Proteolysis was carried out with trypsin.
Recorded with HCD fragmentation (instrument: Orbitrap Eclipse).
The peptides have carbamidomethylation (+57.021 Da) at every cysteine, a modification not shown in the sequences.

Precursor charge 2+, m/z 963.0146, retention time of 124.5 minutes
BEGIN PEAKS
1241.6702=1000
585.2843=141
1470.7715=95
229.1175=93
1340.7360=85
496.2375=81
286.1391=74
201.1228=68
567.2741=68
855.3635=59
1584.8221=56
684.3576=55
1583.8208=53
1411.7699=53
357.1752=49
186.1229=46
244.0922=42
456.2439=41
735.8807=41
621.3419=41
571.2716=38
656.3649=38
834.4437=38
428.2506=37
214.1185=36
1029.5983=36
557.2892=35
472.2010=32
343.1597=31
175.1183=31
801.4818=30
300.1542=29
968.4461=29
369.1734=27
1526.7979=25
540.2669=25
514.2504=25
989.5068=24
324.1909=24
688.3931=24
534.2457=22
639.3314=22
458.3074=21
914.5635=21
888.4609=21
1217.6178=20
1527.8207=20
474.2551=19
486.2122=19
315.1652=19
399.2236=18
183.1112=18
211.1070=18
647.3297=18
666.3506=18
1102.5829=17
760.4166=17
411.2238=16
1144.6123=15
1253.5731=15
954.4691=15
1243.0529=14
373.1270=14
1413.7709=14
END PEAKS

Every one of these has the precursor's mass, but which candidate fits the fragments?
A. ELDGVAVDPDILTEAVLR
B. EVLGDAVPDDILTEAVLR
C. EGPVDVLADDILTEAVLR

B, i.e. EVLGDAVPDDILTEAVLR.

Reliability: 99%
Matched peaks: y1 = 175.1183, a2 = 201.1228, b2-H2O = 211.1070, b2 = 229.1175, internal GDA = 244.0922, internal LGD = 286.1391, internal EAV = 300.1542, b3-H2O = 324.1909, internal GDAV = 343.1597, internal LGDA = 357.1752, b4 = 399.2236, y4 = 458.3074, b5-H2O = 496.2375, b5 = 514.2504, a6 = 557.2892, b6-H2O = 567.2741, b6 = 585.2843, y11 2+ = 621.3419, b7-H2O = 666.3506, b7 = 684.3576, y6 = 688.3931, y7 = 801.4818, y8 = 914.5635, y9 = 1029.5983, y10 = 1144.6123, y11 = 1241.6702, y12 = 1340.7360, y13 = 1411.7699, y14 = 1526.7979, y15 = 1583.8208, y15 iso1 = 1584.8221